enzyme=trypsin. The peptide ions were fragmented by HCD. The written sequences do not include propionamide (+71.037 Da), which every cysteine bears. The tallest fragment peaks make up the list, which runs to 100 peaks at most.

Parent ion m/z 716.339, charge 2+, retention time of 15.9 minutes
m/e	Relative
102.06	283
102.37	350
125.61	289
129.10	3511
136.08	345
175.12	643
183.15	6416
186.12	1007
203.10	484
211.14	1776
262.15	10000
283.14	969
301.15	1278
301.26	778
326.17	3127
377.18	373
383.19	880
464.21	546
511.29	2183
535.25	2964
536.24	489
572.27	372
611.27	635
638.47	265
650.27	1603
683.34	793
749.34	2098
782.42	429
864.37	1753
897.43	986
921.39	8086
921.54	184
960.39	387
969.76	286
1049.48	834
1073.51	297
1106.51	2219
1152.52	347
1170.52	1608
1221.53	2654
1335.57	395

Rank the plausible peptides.
PIDGKGDVDASDSR
Confidence: confident

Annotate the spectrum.
y1 175.12, y2 262.15, y3 377.18, y4 464.21, y5 535.25, y6 650.27, y7 749.34, y8 864.37, y9 921.39, y10 1049.48, y11 1106.51, y12 1221.53, y12^2 611.27, b2 211.14, b3 326.17, b4 383.19, b5 511.29, b7 683.34, b9 897.43, b12 1170.52, b12-H2O 1152.52, a2 183.15, int GK 186.12, int DGK 301.15